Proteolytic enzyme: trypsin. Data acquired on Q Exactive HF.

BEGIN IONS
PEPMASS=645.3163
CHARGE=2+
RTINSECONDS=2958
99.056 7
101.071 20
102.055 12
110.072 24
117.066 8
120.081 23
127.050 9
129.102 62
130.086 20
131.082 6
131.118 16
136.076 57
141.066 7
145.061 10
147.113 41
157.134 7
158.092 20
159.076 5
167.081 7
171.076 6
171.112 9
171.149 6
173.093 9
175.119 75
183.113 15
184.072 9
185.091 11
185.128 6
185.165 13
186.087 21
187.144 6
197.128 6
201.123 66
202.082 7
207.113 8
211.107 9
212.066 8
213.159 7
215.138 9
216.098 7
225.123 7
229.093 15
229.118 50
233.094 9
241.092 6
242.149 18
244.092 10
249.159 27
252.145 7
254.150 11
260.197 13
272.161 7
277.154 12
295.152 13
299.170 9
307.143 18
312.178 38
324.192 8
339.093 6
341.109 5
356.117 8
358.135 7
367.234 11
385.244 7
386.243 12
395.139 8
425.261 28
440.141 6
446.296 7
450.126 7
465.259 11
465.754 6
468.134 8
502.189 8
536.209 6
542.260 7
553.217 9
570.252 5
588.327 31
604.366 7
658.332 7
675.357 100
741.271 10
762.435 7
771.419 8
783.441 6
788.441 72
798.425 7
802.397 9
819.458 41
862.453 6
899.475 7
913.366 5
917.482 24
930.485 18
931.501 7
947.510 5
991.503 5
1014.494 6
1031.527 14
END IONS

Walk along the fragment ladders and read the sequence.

Precursor (2+) at m/z 645.3163: neutral mass 1288.618 Da.

Series: y; read from: C-terminus; start: water plus a proton (19.018):
y1 175.119: +156.101 = R
y2 312.178: +137.059 = H
y3 425.261: +113.083 = L/I
y4 588.327: +163.066 = Y
y5 675.357: +87.030 = S
y6 788.441: +113.084 = L/I
y7 917.482: +129.041 = E
y8 1031.527: +114.045 = N
Subtract the last y ion from the whole peptide (MH+): 258.10 = possibly E + E

Start at 1.007 (a proton) and follow the b series from the N-terminus:
b2 145.061: +144.054 = a gap, perhaps G + S
b(n) 502.189: +357.128 = a gap (residues unknown)

Given the precursor mass, the b ion at 145.061 and the y ion at 1031.527 break bonds that are 114.04 apart: N

From these steps alone: <gap 144.054>NNELSYLHR. Mass does not tell L from I, so L stands for either.

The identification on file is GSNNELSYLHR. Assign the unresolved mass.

GS weighs 144.053, for the gap of 144.054.
The whole peptide comes to 1288.616 Da, against 1288.618 measured.

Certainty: 99%
Interpreted peaks: 102.055 immonium E, 110.072 immonium H, 117.066 a2, 127.050 b2-H2O, 136.076 immonium Y, 145.061 b2, 158.092 y1-NH3, 175.119 y1, 241.092 b3-H2O, 295.152 y2-NH3, 312.178 y2, 356.117 b4-NH3, 358.135 internal-NNE, 425.261 y3, 502.189 b5, 588.327 y4, 658.332 y5-NH3, 675.357 y5, 771.419 y6-NH3, 788.441 y6, 899.475 y7-H2O, 917.482 y7, 1014.494 y8-NH3, 1031.527 y8